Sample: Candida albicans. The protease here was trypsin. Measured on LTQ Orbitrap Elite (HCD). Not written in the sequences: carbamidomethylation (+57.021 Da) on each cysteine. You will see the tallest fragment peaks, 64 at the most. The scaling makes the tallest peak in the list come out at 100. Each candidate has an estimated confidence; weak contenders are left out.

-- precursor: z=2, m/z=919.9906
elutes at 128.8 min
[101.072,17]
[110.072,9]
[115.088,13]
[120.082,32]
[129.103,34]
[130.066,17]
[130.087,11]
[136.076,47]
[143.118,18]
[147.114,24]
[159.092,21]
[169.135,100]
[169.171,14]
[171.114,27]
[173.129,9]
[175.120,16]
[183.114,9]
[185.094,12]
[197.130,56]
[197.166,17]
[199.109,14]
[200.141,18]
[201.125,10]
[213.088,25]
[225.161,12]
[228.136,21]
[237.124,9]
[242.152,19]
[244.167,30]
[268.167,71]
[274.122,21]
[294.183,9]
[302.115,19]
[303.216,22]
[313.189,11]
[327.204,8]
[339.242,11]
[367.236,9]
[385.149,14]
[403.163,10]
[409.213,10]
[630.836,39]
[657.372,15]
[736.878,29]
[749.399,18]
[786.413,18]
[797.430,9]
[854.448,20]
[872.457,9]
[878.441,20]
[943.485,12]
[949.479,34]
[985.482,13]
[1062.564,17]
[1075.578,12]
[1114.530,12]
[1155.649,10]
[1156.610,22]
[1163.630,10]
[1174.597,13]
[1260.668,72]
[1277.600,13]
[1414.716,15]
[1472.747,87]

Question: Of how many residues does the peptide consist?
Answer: Length: 17 residues.

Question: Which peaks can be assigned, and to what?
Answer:
175.120,y1 +R
749.399,y6
878.441,y7 +E
949.479,y8 +A
1062.564,y9 +L
1260.668,y11 +PT
630.836,y11^2
1472.747,y13 +PD
736.878,y13^2
786.413,y14^2 +V
171.114,b2 +GL
268.167,b3 +P
367.236,b4 +V
143.118,a2
339.242,a4
294.183,PVP internal
409.213,PVPD internal
159.092,immonium W

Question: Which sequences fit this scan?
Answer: GLPVPDPTLAESSWTLR 0.99

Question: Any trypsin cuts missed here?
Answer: No site was missed.

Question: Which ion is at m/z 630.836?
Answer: m/z 630.836 corresponds to y11^2, i.e. the last 11 residues (PTLAESSWTLR), charge 2+.